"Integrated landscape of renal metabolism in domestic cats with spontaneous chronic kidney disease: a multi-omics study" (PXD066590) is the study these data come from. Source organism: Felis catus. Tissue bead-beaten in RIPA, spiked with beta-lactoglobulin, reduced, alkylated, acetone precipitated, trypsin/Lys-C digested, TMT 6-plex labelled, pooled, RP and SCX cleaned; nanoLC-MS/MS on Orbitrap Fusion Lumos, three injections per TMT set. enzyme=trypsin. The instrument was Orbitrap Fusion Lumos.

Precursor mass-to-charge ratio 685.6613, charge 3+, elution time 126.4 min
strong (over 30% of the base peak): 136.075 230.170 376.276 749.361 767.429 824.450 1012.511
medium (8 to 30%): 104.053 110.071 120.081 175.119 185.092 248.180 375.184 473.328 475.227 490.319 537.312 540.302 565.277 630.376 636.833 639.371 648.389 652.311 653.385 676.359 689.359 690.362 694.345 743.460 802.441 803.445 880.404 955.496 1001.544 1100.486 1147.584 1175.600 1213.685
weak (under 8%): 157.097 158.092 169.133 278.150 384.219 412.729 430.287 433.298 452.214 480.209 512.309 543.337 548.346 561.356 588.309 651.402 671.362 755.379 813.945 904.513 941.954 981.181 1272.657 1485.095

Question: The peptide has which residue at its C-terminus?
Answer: R, arginine.

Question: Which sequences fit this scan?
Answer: [+229.1629]-YFVQGMGYMPSASMTR, very strong

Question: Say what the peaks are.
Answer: 104.05 Imm-M, 120.08 Imm-F, 136.08 Imm-Y, 157.10 internal-PS-CO, 158.09 y1-NH3, 175.12 y1, 185.09 internal-PS, 230.17 intact tag, 375.18 y7++, 512.31 a2, 540.30 b2, 565.28 y5, 639.37 b3, 652.31 y6, 749.36 y7, 767.43 b4, 824.45 b5, 880.40 y8, 955.50 b6, 1012.51 b7, 1100.49 y10

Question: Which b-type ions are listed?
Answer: b2, b3, b4, b5, b6 and b7.

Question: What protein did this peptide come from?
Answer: N-myc downstream-regulated gene 1 protein (NDRG1, A0ABI7WCY6), residues 356 to 371.